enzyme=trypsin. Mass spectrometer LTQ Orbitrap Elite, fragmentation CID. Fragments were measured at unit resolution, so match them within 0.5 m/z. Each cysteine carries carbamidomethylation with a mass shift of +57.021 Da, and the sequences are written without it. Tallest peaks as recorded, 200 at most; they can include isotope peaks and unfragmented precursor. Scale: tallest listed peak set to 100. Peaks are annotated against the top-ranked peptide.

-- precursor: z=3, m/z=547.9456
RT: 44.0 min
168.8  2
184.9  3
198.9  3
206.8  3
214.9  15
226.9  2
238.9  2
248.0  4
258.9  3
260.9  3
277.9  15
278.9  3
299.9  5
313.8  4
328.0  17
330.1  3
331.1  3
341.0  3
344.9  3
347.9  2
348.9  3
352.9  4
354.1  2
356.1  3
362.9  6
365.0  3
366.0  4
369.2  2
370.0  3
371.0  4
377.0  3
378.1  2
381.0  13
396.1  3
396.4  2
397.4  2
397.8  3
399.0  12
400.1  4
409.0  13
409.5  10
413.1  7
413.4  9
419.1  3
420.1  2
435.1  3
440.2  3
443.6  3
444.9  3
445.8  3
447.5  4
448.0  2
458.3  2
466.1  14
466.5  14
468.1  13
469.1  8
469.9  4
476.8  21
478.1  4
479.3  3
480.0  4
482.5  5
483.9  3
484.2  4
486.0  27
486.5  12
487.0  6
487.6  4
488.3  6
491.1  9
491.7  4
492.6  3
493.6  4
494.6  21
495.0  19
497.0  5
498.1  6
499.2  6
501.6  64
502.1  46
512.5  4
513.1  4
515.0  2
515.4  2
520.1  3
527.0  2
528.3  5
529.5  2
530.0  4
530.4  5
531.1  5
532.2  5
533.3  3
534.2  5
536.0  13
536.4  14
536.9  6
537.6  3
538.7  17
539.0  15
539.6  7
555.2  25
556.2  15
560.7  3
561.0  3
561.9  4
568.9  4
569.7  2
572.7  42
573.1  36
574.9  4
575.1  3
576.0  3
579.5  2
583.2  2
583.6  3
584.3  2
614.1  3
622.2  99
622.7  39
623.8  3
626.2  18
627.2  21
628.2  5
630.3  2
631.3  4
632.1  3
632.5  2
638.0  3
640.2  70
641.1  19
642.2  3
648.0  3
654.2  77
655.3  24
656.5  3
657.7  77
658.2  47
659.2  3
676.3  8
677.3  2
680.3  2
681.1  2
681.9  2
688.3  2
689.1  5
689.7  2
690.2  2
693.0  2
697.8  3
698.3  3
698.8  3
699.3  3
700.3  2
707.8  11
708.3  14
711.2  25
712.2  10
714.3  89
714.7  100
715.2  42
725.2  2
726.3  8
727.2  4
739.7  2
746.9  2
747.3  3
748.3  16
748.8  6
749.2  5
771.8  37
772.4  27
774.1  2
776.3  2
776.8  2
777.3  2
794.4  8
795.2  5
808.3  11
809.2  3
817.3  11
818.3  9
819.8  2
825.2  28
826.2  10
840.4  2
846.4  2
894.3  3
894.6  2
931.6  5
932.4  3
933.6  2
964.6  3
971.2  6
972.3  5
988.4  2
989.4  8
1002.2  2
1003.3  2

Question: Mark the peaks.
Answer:
ion	m/z
y2	248.0
y5	640.2
y6	711.2
y7	825.2
y7^2	413.4
y8^2	494.6
b4	484.2
b5	555.2
b6	654.2
b7	817.3
b7^2	409.0
b9^2	501.6
b13^2	748.3
y5-18	622.2
b8^2 or b4-18	466.1
y5 isotope	641.1
b6 isotope	655.3
y6 isotope	712.2
y7 isotope	826.2

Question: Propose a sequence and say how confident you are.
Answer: {"RVDLAVYNAYNDTK": 0.98}